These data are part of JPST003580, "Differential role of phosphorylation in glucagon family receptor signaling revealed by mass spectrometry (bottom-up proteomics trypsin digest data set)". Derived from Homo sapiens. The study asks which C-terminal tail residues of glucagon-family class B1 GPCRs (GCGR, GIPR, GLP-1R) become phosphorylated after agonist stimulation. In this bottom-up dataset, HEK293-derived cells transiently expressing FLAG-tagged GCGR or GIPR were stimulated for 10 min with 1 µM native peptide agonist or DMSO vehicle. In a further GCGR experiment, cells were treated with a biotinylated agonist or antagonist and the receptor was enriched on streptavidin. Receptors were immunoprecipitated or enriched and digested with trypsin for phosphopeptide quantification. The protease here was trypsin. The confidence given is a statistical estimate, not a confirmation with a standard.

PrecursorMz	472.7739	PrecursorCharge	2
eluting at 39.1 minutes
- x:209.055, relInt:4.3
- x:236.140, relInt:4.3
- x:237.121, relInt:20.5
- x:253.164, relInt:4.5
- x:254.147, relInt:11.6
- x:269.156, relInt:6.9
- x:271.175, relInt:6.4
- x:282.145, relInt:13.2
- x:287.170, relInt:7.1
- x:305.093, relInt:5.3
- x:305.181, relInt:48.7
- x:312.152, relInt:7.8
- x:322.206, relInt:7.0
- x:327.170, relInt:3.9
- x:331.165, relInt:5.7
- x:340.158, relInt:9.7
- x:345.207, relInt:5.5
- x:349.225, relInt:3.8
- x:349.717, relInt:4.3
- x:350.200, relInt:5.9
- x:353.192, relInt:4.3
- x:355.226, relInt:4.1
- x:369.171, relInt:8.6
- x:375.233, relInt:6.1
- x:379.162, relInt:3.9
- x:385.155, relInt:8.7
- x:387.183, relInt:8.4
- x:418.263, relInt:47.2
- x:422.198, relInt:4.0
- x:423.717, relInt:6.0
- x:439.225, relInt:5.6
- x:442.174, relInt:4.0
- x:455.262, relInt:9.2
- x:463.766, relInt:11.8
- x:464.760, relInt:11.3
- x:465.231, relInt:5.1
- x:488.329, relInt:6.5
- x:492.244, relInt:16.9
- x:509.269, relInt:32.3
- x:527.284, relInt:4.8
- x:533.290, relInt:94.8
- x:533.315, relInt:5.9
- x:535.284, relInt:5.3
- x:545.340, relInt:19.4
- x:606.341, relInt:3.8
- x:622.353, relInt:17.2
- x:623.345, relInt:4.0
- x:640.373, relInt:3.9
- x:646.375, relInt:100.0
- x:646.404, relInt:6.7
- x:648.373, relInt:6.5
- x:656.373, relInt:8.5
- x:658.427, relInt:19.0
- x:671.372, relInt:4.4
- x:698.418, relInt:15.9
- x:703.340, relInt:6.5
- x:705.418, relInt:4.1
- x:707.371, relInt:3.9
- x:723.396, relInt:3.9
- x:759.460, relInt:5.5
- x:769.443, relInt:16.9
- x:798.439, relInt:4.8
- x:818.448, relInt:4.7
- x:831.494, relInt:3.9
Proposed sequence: (cam)-QLIDITGK (80%)
Observed mass: 943.533 Da
Matched peaks:
ion	m/z
a2	271.175
b2-NH3	282.145
y3-H2O	287.170
y3	305.181
y4	418.263
precursor-H2O²⁺	463.766
b4-H2O	509.269
b4	527.284
y5	533.290
b5-H2O	622.353
b5-NH3	623.345
b5	640.373
y6	646.375
b6-H2O	723.396
y7	759.460
b7	798.439